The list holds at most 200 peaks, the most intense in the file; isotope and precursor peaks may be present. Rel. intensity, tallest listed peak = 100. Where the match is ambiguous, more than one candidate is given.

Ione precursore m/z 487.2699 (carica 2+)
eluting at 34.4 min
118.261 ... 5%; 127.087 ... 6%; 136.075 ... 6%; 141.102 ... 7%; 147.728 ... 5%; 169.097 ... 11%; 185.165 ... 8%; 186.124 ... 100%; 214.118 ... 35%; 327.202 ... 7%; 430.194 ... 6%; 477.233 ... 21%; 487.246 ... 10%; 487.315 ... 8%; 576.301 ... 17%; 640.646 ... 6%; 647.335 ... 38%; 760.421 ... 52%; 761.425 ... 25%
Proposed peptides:
#1 NVIAVSQDK, probability 99%
Modified residues: none | Monoisotopic mass: 972.5240 Da | Share of listed intensity explained: 81% | Source protein: Alpha-galactosidase (BV898_16302, A0A9X6NCX5) | Residues: 303-311
Peak identities: 186.124: a2+, 214.118: b2+, 327.202: b3+, 430.194: int. VSQD, 477.233: y4+, 576.301: y5+, 647.335: y6+, 760.421: y7+, 761.425: y7+ isotope

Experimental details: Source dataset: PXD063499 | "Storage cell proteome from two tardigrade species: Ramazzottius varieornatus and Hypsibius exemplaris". The study's record names Ramazzottius varieornatus and Hypsibius exemplaris. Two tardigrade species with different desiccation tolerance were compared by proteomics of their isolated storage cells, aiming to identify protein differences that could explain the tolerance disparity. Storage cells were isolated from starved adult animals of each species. Conditions of this sample: material: storage cells; treatment: starved 48 h. The protease used was trypsin. Instrument and fragmentation method: Orbitrap Exploris 480, HCD.